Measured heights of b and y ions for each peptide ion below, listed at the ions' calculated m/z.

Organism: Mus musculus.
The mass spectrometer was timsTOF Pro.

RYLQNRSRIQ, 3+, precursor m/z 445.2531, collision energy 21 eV
320.1717;34 [b2]
330.2010;45 [y5^2]
338.1823;52 [b5^2]
416.2616;20 [y3]
433.2558;39 [b3]
503.2936;52 [y4]
507.7938;81 [y8^2]
537.7994;90 [b8^2]
561.3143;42 [b4]
589.3254;100 [y9^2]
901.4962;34 [y7]

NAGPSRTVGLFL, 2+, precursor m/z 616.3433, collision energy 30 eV
583.2947;23 [b6]
684.3423;39 [b7]
783.4108;55 [b8]
805.4930;32 [y7]
840.4323;45 [b9]
953.5163;100 [b10]
989.5778;50 [y9]
1046.5994;99 [y10]
1100.5847;44 [b11]

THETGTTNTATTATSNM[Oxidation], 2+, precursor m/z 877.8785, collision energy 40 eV
367.1282;62 [y3]
368.1565;100 [b3]
468.1759;48 [y4]
469.2041;7 [b4]
526.2256;57 [b5]
539.2130;29 [y5]
627.2733;35 [b6]
640.2607;71 [y6]
728.3210;17 [b7]
741.3083;33 [y7]
812.3455;48 [y8]
842.3639;28 [b8]
913.3931;38 [y9]
943.4116;16 [b9]
1014.4487;60 [b10]

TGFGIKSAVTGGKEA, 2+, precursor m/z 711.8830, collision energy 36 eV
347.1925;48 [y3]
363.1663;61 [b4]
404.2140;75 [y4]
461.2354;27 [y5]
476.2504;36 [b5]
562.2831;100 [y6]
661.3516;61 [y7]
762.4145;59 [b8]
819.4207;33 [y9]
861.4829;24 [b9]
947.5156;46 [y10]
962.5306;87 [b10]
1019.5520;21 [b11]
1060.5997;9 [y11]
1076.5735;51 [b12]

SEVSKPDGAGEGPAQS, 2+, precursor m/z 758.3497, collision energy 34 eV
305.1456;66 [y3]
316.1503;40 [b3]
402.1983;43 [y4]
403.1823;45 [b4]
459.2198;84 [y5]
531.2773;46 [b5]
588.2624;20 [y6]
628.3301;45 [b6]
645.2839;100 [y7]
743.3570;55 [b7]
773.3424;35 [y9]
800.3785;34 [b8]
871.4156;80 [b9]
928.4371;17 [b10]
985.4221;70 [y11]
1057.4796;91 [b11]

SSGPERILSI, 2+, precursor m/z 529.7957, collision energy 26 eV
332.2180;16 [y3]
445.3021;17 [y4]
458.1881;9 [b5]
601.4032;21 [y5]
614.2892;34 [b6]
727.3734;72 [b7]
730.4457;13 [y6]
827.4985;48 [y7]
840.4574;90 [b8]
884.5200;100 [y8]
927.4894;47 [b9]
971.5520;14 [y9]

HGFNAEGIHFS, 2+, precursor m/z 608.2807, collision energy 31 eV
390.1772;78 [y3]
527.2361;100 [b5]
560.2827;54 [y5]
656.2787;31 [b6]
713.3002;80 [b7]
760.3624;24 [y7]
826.3842;84 [b8]
963.4431;52 [b9]
1078.4952;74 [y10]

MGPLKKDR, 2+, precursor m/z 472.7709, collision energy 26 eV
399.2061;33 [b4]
418.2408;100 [y3]
546.3358;91 [y4]
659.4199;99 [y5]
756.4727;71 [y6]
770.4229;93 [b7]
813.4941;43 [y7]

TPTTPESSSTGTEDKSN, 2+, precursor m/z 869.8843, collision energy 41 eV
300.1554;44 [b3]
348.1877;51 [y3]
401.2031;100 [b4]
463.2147;77 [y4]
592.2573;35 [y5]
627.2985;27 [b6]
714.3304;26 [b7]
750.3264;28 [y7]
801.3625;26 [b8]
851.3741;22 [y8]
888.3945;45 [b9]
938.4061;14 [y9]
989.4422;30 [b10]
1025.4382;46 [y10]
1046.4636;7 [b11]

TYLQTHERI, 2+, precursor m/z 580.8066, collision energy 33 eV
378.2024;25 [b3]
417.2456;34 [y3]
506.2609;30 [b4]
554.3045;29 [y4]
655.3522;42 [y5]
744.3675;35 [b6]
783.4108;100 [y6]
873.4101;18 [b7]
896.4948;50 [y7]

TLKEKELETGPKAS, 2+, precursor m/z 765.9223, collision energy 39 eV
343.2340;39 [b3]
402.2347;89 [y4]
459.2562;100 [y5]
472.2766;39 [b4]
560.3038;42 [y6]
689.3464;59 [y7]
802.4305;89 [y8]
842.4982;24 [b7]
971.5408;65 [b8]
1059.5681;57 [y10]
1072.5885;82 [b9]